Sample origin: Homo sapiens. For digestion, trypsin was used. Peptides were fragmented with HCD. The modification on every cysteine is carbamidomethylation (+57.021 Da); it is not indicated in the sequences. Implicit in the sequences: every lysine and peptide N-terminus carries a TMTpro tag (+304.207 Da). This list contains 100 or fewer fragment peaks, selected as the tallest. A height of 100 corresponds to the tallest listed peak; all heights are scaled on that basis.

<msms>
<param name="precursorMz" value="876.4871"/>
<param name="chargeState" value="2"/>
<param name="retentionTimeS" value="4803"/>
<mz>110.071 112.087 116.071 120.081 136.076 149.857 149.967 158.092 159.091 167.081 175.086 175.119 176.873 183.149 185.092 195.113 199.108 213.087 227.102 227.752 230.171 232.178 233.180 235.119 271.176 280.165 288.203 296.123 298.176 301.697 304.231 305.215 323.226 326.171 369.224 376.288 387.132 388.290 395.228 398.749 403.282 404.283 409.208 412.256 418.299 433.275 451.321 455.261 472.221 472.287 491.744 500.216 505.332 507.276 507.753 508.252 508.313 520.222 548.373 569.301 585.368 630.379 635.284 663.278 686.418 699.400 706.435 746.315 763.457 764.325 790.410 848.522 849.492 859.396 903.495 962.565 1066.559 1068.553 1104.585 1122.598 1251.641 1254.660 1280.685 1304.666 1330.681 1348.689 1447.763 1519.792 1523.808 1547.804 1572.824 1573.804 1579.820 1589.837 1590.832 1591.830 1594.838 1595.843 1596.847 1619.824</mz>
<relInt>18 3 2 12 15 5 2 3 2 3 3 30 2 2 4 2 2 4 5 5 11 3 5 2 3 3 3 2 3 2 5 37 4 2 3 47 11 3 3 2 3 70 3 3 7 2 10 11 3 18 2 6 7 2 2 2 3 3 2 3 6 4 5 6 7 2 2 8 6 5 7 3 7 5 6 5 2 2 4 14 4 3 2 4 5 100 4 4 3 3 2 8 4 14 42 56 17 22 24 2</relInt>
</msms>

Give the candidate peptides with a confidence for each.
VPECLYTLPSLR
Probability: 0.99

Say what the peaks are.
[(112.087, "imm. R-NH3"), (136.076, "imm. Y"), (158.092, "y1-NH3"), (167.081, "int. PS-H2O"), (175.119, "y1"), (185.092, "int. PS"), (199.108, "int. PE-CO"), (227.102, "int. PE"), (271.176, "y2-NH3"), (280.165, "int. LPS-H2O"), (288.203, "y2"), (298.176, "int. LPS"), (305.215, "intact tag"), (376.288, "a1"), (387.132, "int. PEC"), (404.283, "b1"), (455.261, "y4-NH3"), (472.287, "y4"), (500.216, "int. PECL"), (585.368, "y5"), (630.379, "b3"), (663.278, "int. PECLY"), (686.418, "y6"), (764.325, "int. PECLYT"), (790.410, "b4"), (849.492, "y7"), (903.495, "b5"), (962.565, "y8"), (1066.559, "b6"), (1104.585, "y9-H2O"), (1122.598, "y9"), (1251.641, "y10"), (1280.685, "b8"), (1330.681, "y11-H2O"), (1348.689, "y11")]

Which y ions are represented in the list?
y1, y2, y4, y5, y6, y7, y8, y9, y10 and y11.

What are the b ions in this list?
b1, b3, b4, b5, b6 and b8.